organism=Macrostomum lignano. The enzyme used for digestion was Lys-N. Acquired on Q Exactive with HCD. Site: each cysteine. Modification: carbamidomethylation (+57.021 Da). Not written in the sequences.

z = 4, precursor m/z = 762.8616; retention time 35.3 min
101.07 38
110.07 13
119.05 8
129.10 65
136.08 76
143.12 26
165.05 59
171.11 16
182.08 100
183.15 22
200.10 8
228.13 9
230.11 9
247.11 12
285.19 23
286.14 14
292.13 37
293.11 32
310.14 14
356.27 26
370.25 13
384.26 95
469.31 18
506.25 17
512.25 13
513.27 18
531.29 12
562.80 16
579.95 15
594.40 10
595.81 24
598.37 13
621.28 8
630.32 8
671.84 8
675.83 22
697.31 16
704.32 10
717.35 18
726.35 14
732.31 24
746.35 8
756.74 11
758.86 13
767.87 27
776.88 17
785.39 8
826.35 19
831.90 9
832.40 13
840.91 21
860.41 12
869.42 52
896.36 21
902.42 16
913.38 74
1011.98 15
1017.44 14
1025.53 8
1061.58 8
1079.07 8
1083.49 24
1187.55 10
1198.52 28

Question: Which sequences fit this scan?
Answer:
* KGVVPLAGSHDECTTQGLDGLSERCAQY, probability 0.99

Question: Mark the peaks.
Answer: 182.08 y1, 310.14 y2, 697.31 y5, 826.35 y6, 913.38 y7, 1083.49 y9, 1198.52 y10, 285.19 b3, 384.26 b4, 594.40 b6, 1061.58 b11, 531.29 b11++, 595.81 b12++, 675.83 b13++, 726.35 b14++, 776.88 b15++, 840.91 b16++, 869.42 b17++, 579.95 b17+++, 1011.98 b20++, 292.13 y2-H2O, 293.11 y2-NH3, 896.36 y7-NH3, 717.35 b14-H2O++, 767.87 b15-H2O++, 831.90 b16-H2O++, 860.41 b17-H2O++, 356.27 a4, 143.12 int GL-CO, 171.11 int GL, 200.10 int AQ, 230.11 int TQ, 286.14 int GLD, 101.07 Q immonium, 110.07 H immonium, 136.08 Y immonium, 832.40 b16-H2O++ isotope

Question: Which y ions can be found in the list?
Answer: y1, y2, y5, y6, y7, y9 and y10.

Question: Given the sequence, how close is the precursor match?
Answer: m/z calculated: 762.8592. Resulting error: +3.1 ppm.

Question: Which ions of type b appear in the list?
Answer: b3, b4, b6, b11, b12, b13, b14, b15, b16, b17 and b20.

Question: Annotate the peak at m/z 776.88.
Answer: It is b15++ at m/z 776.88: the first 15 residues (KGVVPLAGSHDECTT), charge 2+.